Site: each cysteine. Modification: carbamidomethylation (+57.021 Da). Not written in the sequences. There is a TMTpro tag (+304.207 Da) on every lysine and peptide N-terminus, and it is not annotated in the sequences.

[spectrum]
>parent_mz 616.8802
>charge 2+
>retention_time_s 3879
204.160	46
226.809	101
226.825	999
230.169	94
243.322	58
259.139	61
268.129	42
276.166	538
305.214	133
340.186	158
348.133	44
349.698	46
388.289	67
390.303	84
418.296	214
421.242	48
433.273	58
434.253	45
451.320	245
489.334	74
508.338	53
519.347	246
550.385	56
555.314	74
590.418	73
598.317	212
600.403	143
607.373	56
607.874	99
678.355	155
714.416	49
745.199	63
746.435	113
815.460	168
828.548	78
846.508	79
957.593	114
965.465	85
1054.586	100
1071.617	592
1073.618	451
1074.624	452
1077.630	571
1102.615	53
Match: LTVPLETR [probable, 95%]
Mods: only the fixed ones
Elemental formula: C49[13C]7H98N12[15N]2O16
Calculated monoisotopic mass: 1231.7461 Da
Precursor error: -0.2 ppm
Backbone bonds with an ion: 4 of 7
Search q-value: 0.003
Source protein: Putative exonuclease (Bd3140, Q6MIL5)
Protein positions: 561-568
Precursor neutral mass: 1231.746 Da
Peak assignments: 259.139 [y2-NH3], 276.166 [y2], 305.214 [tag ion], 340.186 [int PLE], 390.303 [a1], 418.296 [b1], 519.347 [b2], 590.418 [a3], 598.317 [y5-NH3], 600.403 [b3-H2O], 607.874 [p-H2O(2+)], 714.416 [y6], 815.460 [y7], 828.548 [b5], 957.593 [b6]

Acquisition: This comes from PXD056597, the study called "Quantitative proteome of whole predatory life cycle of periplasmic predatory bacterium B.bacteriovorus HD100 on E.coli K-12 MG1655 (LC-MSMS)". organism=Bdellovibrio bacteriovorus HD100. Digestion of the proteins employed trypsin. These spectra were measured on Orbitrap Fusion Lumos.